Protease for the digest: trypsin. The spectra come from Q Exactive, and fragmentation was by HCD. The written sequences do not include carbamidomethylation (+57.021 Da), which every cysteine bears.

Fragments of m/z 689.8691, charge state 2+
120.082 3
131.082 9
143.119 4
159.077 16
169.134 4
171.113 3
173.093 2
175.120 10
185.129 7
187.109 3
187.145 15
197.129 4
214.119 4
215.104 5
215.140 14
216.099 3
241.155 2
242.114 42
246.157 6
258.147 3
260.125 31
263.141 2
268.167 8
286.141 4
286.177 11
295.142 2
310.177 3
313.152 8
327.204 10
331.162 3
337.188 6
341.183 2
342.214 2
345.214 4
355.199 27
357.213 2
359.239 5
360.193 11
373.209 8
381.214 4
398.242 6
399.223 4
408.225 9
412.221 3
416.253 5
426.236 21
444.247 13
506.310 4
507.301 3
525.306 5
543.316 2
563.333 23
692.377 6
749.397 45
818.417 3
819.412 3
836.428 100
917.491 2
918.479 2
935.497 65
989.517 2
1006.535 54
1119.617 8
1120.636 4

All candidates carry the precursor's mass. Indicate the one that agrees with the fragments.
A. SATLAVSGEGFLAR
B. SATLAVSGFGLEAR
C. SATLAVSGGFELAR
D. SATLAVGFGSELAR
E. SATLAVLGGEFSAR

Chosen: A (SATLAVSGEGFLAR).

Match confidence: high
Annotated peaks: [(175.120, "y1"), (246.157, "y2"), (359.239, "y3"), (506.310, "y4"), (563.333, "y5"), (692.377, "y6"), (749.397, "y7"), (836.428, "y8"), (935.497, "y9"), (1006.535, "y10"), (1119.617, "y11"), (159.077, "b2"), (260.125, "b3"), (373.209, "b4"), (444.247, "b5"), (543.316, "b6"), (342.214, "y3-NH3"), (818.417, "y8-H2O"), (917.491, "y9-H2O"), (918.479, "y9-NH3"), (989.517, "y10-NH3"), (242.114, "b3-H2O"), (355.199, "b4-H2O"), (426.236, "b5-H2O"), (525.306, "b6-H2O"), (131.082, "a2"), (345.214, "a4"), (416.253, "a5"), (143.119, "AV-CO internal"), (171.113, "AV internal"), (173.093, "AT internal"), (185.129, "LA internal"), (187.109, "VS internal"), (187.145, "TL-CO internal"), (197.129, "TL-H2O internal"), (215.140, "TL internal"), (258.147, "AVS internal"), (268.167, "ATL-H2O internal"), (286.177, "ATL internal"), (357.213, "ATLA internal"), (120.082, "immonium F")]